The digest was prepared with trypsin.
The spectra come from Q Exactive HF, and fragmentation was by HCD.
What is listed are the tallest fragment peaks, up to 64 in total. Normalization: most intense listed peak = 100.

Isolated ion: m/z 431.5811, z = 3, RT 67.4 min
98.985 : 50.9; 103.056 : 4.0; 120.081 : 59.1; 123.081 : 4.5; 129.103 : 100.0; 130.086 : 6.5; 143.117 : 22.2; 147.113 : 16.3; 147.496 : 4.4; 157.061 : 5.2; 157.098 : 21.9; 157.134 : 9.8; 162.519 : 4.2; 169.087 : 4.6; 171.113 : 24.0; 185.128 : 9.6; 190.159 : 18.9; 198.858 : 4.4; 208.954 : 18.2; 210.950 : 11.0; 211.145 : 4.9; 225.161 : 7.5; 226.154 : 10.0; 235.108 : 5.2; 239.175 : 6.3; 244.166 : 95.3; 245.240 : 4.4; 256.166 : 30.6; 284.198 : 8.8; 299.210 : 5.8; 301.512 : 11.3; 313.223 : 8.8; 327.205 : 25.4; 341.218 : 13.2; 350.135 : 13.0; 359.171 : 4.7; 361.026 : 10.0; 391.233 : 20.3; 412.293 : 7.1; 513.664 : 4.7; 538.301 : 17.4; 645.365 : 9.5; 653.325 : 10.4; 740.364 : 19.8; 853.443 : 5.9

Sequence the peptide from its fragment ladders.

The precursor ion (m/z 431.5811, charge 3+) has a neutral mass of 1291.721 Da.

y ladder, starting at 19.018 for water plus a proton, read from the C-terminus:
y1 147.113: +128.095 = K
y2 244.166: +97.053 = P
y3 391.233: +147.067 = F
y4 538.301: +147.068 = F
y5 653.325: +115.024 = D
y6 740.364: +87.039 = S
y7 853.443: +113.079 = L/I
From the last y ion to the intact peptide (MH+): 439.29 = unidentified residues

b ladder from the N-terminus, baseline proton = 1.007:
b? 157.098: +156.091 = a gap (could be R, or G + V, in either order)
b? 256.166: +99.068 = V
b? 327.205: +71.039 = A

Between the cleavages of b 327.205 and y 853.443, by the precursor mass: 113.09 = L/I

From these steps alone: [gap 156.091]VALLSDFFPK. Read L as L or I.

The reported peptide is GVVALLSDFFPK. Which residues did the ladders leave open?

156.091 = GV (calculated 156.090)
The peptide's calculated mass is 1291.718 Da.

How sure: near certain
What each peak is: y1 147.11 | y2 244.17 | y3 391.23 | y4 538.30 | y5 653.33 | y6 740.36 | y7 853.44 | b2 157.10 | b3 256.17 | b4 327.21 | y1-NH3 130.09 | y2-H2O 226.15 | a2 129.10 | a4 299.21 | int. VA-CO 143.12 | int. AL-CO 157.13 | int. VA 171.11 | int. AL 185.13 | int. VAL 284.20 | int. SDF 350.14 | imm F 120.08